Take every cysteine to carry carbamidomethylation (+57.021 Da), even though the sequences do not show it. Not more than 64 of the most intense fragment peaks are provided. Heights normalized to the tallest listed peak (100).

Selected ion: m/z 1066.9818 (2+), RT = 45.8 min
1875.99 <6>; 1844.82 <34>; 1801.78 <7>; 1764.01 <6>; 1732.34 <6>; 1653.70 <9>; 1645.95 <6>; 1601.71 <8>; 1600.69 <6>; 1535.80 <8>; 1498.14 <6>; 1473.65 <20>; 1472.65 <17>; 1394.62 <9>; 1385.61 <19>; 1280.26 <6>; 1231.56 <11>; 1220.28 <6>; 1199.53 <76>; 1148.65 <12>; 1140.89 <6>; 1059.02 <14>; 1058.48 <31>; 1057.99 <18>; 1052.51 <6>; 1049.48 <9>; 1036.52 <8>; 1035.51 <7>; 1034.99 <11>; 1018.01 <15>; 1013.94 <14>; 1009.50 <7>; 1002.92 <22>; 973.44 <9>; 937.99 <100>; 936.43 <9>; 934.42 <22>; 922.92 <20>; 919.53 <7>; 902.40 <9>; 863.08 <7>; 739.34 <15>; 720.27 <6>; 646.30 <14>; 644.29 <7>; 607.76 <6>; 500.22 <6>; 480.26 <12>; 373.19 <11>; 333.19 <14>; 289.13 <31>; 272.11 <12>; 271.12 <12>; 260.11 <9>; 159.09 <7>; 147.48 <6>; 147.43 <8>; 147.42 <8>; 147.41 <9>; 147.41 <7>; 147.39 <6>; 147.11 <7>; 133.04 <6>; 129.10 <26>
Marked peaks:
ion	m/z
y1	147.11
y2	333.19
y3	480.26
y6	739.34
y7	902.40
y8	973.44
y10	1199.53
y11	1385.61
y12	1472.65
y13	1600.69
y15	1844.82
y15²⁺	922.92
y16²⁺	1002.92
b2	289.13
b7	934.42
b10	1231.56
b11	1394.62
b14	1653.70
y1-H2O	129.10
b2-H2O	271.12
b2-NH3	272.11
b5-NH3	644.29
b10-NH3²⁺	607.76
parent-H2O²⁺	1057.99
parent-NH3²⁺	1058.48
internal PFQ	373.19
internal PFQSW	646.30
immonium C(cam)	133.04
immonium W	159.09
y12 13C	1473.65
y13 13C	1601.71
Candidate: KCPFQSWPEAYGSDFWK (99%)
PTMs: only the fixed ones | Elemental formula: C101H133N23O27S | Calculated mass: 2131.9462 Da | Mass error: +1.3 ppm | Matched intensity: 60% | Bonds covered: 12 of 16

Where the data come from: The sample: run type: standard. Precursors were fragmented using HCD. No biological sample was used; the peptides were synthesised.